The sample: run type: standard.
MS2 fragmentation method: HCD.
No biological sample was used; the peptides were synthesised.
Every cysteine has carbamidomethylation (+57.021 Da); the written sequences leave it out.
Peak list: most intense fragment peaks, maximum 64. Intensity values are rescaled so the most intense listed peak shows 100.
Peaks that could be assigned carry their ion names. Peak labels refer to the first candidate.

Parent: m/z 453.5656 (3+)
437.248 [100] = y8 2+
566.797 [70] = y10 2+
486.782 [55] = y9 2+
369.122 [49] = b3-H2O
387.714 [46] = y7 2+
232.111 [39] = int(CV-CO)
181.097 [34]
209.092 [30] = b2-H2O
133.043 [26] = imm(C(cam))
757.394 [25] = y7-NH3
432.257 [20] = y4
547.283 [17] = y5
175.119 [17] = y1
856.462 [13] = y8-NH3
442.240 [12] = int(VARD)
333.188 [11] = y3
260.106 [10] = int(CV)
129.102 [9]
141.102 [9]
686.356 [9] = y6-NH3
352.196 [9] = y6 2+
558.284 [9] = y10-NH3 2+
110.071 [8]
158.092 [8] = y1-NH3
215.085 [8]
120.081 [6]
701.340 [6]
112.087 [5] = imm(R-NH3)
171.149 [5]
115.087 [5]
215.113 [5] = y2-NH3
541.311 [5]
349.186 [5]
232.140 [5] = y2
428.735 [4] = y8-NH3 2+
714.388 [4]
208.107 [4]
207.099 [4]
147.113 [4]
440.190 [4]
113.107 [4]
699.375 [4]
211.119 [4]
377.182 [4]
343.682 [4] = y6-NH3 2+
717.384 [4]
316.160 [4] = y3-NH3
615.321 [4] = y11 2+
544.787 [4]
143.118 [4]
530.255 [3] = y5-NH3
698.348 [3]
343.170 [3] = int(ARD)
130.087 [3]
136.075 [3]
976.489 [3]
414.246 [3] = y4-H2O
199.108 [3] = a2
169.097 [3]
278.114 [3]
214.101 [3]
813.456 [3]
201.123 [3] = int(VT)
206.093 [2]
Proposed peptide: EPCVVARDVTGR
How sure: 0.99
Mods: only the fixed ones
Formula: C55H95N19O19S
Calculated mass: 1357.6772 Da
Mass error: -1.7 ppm
Explained intensity: 78%
Bond coverage: 11 of 11
Neutral mass: 1357.675 Da